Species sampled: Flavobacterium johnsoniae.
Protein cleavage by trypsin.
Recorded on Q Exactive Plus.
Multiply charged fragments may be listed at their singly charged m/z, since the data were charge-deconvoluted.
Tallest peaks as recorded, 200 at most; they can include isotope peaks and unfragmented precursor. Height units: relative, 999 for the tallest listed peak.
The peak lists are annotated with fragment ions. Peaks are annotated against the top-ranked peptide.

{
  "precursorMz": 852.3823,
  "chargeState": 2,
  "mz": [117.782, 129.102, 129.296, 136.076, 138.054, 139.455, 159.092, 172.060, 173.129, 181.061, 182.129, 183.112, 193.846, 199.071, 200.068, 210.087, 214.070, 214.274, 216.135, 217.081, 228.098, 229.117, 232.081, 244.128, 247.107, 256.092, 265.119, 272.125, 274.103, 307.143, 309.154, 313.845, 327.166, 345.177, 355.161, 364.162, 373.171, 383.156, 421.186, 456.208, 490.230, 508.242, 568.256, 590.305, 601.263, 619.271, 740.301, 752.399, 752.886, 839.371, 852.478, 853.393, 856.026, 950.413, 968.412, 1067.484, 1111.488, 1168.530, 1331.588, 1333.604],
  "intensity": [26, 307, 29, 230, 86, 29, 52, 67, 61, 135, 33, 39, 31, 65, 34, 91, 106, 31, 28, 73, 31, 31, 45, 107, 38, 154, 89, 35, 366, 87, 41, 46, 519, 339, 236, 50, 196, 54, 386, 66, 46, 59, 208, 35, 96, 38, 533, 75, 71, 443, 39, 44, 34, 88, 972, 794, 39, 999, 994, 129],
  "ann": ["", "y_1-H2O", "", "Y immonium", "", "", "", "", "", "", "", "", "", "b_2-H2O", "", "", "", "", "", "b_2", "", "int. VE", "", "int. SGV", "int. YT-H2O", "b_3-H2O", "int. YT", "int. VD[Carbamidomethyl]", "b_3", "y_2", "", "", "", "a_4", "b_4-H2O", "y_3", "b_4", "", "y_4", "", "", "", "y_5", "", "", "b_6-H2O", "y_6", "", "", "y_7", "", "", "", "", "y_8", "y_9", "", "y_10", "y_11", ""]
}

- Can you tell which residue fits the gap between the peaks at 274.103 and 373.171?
  The match is valine (V): gap 99.068, residue mass 99.068.

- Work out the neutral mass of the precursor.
  1702.750 Da [(m/z − 1.00728) × 2].

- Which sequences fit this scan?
  ESGVYTVEVD[Carbamidomethyl]FGGC[Carbamidomethyl]K
Assignment confidence: good

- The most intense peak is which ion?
  m/z 1168.530 represents y_10, namely the last 10 residues (TVEVDFGGCK), charge 1+.

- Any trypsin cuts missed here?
  None were missed.